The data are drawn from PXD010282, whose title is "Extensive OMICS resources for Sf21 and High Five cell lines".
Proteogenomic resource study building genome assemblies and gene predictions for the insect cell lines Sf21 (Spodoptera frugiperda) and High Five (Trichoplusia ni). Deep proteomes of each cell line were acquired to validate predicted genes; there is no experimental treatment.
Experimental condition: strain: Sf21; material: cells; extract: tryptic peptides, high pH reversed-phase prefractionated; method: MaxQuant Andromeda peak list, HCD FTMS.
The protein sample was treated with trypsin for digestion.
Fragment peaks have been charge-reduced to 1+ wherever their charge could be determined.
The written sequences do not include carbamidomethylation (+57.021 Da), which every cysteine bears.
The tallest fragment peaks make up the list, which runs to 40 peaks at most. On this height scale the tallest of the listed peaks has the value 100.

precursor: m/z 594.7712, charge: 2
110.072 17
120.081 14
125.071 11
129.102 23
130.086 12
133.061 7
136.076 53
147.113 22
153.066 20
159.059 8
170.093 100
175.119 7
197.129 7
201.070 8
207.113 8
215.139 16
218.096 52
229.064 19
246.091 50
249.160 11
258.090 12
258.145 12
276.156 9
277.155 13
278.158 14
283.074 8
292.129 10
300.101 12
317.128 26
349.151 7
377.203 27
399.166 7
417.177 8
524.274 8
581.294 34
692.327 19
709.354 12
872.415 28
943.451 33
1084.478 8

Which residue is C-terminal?
It is lysine (K).

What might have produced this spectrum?
NMAYQGFTEK
Match confidence: 0.99
Other candidates: nothing close

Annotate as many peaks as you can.
120.081 = imm. F, 129.102 = y1-H2O, 130.086 = y1-NH3, 136.076 = imm. Y, 147.113 = y1, 218.096 = a2, 229.064 = b2-NH3, 246.091 = b2, 258.145 = y2-H2O, 276.156 = y2, 292.129 = int(YQ), 300.101 = b3-NH3, 317.128 = b3, 349.151 = int(YQG), 377.203 = y3, 524.274 = y4, 581.294 = y5, 692.327 = y6-NH3, 709.354 = y6, 872.415 = y7, 943.451 = y8

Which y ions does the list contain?
y1, y2, y3, y4, y5, y6, y7 and y8.

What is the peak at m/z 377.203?
m/z 377.203 is y3: the last 3 residues (TEK), charge 1+.

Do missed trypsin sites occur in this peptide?
The peptide contains none.